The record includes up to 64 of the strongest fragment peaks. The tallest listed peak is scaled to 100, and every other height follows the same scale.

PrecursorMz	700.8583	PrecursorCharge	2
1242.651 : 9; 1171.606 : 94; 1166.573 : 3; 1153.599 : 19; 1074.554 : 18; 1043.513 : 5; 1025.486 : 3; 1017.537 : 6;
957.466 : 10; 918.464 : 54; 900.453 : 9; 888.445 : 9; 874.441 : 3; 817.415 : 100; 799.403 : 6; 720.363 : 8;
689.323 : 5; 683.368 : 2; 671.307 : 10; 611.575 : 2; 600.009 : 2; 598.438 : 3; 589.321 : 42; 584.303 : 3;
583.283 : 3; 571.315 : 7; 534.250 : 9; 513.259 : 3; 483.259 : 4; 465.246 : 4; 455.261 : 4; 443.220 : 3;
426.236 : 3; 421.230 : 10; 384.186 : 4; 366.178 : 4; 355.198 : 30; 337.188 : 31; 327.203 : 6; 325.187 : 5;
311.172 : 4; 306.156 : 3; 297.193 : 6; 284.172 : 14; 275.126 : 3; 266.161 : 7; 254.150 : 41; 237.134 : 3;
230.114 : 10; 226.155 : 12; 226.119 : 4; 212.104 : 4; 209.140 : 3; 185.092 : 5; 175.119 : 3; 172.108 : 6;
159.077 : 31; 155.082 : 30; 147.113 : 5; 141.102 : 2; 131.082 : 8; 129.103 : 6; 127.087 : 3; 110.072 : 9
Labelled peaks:
immonium H 110.072
internal-PG-CO 127.087
y1-H2O 129.103
a2 131.082
y1 147.113
internal-PG 155.082
b2 159.077
b3-H2O 212.104
internal-APG 226.119
b3 230.114
internal-PGV 254.150
y2-H2O 266.161
internal-HH 275.126
y2 284.172
internal-PAH 306.156
internal-APGV 325.187
internal-PGVT 355.198
b5-H2O 366.178
b5 384.186
y3 421.230
a6 455.261
b6-H2O 465.246
b6 483.259
internal-PMPAH 534.250
b7 584.303
y5 589.321
internal-PMPAHH 671.307
y6 720.363
y7 817.415
y8-H2O 900.453
y8 918.464
y9 1017.537
y10 1074.554
y11-H2O 1153.599
y11 1171.606
y12 1242.651
Match: SAAPGVTPMPAHHK [0.99]
PTMs: none; Chemical formula: C61H97N19O17S; Monoisotopic mass: 1399.7031 Da; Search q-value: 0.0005; Protein: 2-methylcitrate dehydratase (SMACR_01359, A0A8S8ZW27); Protein positions: 66-79; Peptide ends: one end was not made by the enzyme; Order not fixed by the main ion series: S1-A2, P10-A11

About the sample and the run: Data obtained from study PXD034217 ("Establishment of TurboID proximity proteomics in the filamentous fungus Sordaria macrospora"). The sample was sourced from Sordaria macrospora. Experimental condition: material: mycelium; medium: Sordaria Westergaard's medium with 50 nM biotin and 40 mg/L arginine; time: 4 days growth; treatment: biotin boost 10 µM, 30 min; extract: biotin affinity purification (Strep-Tactin). Digestion of the proteins employed trypsin. Spectrometer: Q Exactive HF. Charge deconvolution was applied to those fragments whose charge was readable.